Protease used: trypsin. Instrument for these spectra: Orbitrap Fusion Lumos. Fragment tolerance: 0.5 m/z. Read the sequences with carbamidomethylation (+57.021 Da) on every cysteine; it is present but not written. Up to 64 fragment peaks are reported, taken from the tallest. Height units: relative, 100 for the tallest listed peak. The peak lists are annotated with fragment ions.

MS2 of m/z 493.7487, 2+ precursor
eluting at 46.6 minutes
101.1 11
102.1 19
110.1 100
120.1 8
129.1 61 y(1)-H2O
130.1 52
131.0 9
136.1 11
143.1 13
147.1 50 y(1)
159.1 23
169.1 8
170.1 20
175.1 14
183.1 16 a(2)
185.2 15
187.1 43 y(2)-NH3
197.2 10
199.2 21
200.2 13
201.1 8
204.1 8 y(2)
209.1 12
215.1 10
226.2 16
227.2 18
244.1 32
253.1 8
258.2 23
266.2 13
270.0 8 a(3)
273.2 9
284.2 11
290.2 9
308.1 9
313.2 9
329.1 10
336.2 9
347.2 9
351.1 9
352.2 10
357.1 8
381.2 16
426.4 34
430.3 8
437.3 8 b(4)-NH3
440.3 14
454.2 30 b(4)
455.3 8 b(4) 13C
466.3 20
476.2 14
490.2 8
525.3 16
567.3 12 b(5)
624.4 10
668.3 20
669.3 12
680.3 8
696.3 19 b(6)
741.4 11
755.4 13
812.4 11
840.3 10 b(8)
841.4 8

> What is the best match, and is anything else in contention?
[-17.0265]-QVSRLESGQ, 0.98

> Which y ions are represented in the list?
y1 and y2.

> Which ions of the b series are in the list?
b4, b5, b6 and b8.

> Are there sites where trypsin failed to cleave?
The number of missed sites is 1: after R4.